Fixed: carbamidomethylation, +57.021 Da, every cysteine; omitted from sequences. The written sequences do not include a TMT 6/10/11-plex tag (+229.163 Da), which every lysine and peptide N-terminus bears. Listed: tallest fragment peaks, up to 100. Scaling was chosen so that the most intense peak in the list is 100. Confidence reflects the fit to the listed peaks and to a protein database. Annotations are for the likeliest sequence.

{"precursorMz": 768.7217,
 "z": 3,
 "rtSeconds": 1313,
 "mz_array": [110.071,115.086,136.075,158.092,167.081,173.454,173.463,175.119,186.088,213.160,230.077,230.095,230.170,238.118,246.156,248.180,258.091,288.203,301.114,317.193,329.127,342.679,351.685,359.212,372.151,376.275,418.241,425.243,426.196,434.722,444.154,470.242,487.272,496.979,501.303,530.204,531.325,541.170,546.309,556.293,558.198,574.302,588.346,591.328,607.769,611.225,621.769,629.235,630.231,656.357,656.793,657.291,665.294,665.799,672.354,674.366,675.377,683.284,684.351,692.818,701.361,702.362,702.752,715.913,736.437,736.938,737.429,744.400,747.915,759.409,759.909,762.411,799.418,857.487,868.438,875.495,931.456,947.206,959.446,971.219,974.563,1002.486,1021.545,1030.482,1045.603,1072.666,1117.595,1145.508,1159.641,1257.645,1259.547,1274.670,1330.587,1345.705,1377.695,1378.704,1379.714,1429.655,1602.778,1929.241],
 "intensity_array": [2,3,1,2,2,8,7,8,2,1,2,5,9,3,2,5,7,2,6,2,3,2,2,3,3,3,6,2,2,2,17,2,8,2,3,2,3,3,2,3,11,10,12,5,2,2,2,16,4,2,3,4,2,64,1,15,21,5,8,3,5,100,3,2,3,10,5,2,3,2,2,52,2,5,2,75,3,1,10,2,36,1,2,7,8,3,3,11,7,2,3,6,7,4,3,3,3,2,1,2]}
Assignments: 175.119 -> y(1) | 246.156 -> y(2) | 317.193 -> y(3) | 418.241 -> y(4) | 531.325 -> y(5) | 588.346 -> y(6) | 675.377 -> y(7) | 762.411 -> y(8) | 875.495 -> y(9) | 974.563 -> y(10) | 1045.603 -> y(11) | 1159.641 -> y(12) | 1274.670 -> y(13) | 1345.705 -> y(14) | 1602.778 -> y(16) | 359.212 -> b(1) | 487.272 -> b(2) | 574.302 -> b(3) | 702.362 -> b(4) | 799.418 -> b(5) | 959.446 -> b(6) | 1030.482 -> b(7) | 1145.508 -> b(8) | 1259.547 -> b(9) | 1330.587 -> b(10) | 1429.655 -> b(11) | 158.092 -> y(1)-NH3 | 744.400 -> y(8)-H2O | 857.487 -> y(9)-H2O | 1257.645 -> y(13)-NH3 | 470.242 -> b(2)-NH3 | 556.293 -> b(3)-H2O | 684.351 -> b(4)-H2O | 546.309 -> a(3) | 674.366 -> a(4) | 931.456 -> a(6) | 1002.486 -> a(7) | 186.088 -> internal NA | 213.160 -> internal VL | 230.077 -> internal DN | 230.095 -> internal PC-CO | 258.091 -> internal PC | 301.114 -> internal ADN | 329.127 -> internal PCA | 372.151 -> internal ADNA | 444.154 -> internal PCAD | 558.198 -> internal PCADN | 629.235 -> internal PCADNA | 230.170 -> intact tag
Peptide call: EQSQPCADNAVLSSGLTAAR
Posterior probability: 0.99
Close rivals: none close
Modifications: only the fixed ones
Mass error: +2.3 ppm
Protein's organism: Homo sapiens

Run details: Source organism: Homo sapiens. Conditions of this sample: material: sperm from semen; clinical group: normal. Enzymatic digestion was performed using trypsin. Which instrument and fragmentation? Orbitrap Fusion and HCD.